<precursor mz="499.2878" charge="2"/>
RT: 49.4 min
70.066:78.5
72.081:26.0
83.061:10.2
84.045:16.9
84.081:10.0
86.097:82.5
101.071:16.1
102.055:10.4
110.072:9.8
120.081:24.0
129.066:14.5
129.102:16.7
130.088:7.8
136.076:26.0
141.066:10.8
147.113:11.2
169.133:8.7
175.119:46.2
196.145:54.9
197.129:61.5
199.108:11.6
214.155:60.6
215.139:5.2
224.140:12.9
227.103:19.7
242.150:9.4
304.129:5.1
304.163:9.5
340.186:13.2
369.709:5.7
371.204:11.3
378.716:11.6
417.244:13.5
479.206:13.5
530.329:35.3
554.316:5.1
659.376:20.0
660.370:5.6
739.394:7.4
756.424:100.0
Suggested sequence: QLPELIER
Posterior probability: 99%
Mods: none; Molecular formula: C44H76N12O14; Calculated monoisotopic mass: 996.5604 Da; Mass error: +0.7 ppm; Share of listed intensity explained: 63%
Assignments:
70.066:78.5 (P immonium)
72.081:26.0 (unknown)
83.061:10.2 (unknown)
84.045:16.9 (E-H2O immonium)
84.081:10.0 (unknown)
86.097:82.5 (L/I immonium)
101.071:16.1 (a1)
102.055:10.4 (E immonium)
110.072:9.8 (unknown)
120.081:24.0 (unknown)
129.066:14.5 (unknown)
129.102:16.7 (unknown)
130.088:7.8 (unknown)
136.076:26.0 (unknown)
141.066:10.8 (unknown)
147.113:11.2 (unknown)
169.133:8.7 (unknown)
175.119:46.2 (y1)
196.145:54.9 (unknown)
197.129:61.5 (unknown)
199.108:11.6 (PE-CO internal)
214.155:60.6 (a2)
215.139:5.2 (unknown)
224.140:12.9 (b2-H2O)
227.103:19.7 (PE internal)
242.150:9.4 (b2)
304.129:5.1 (unknown)
304.163:9.5 (y2)
340.186:13.2 (LPE internal)
369.709:5.7 (y6-H2O++)
371.204:11.3 (unknown)
378.716:11.6 (y6++)
417.244:13.5 (y3)
479.206:13.5 (unknown)
530.329:35.3 (y4)
554.316:5.1 (unknown)
659.376:20.0 (y5)
660.370:5.6 (unknown)
739.394:7.4 (y6-NH3)
756.424:100.0 (y6)

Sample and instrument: Digestion was done with trypsin. MS instrument: Q Exactive | fragmentation: HCD.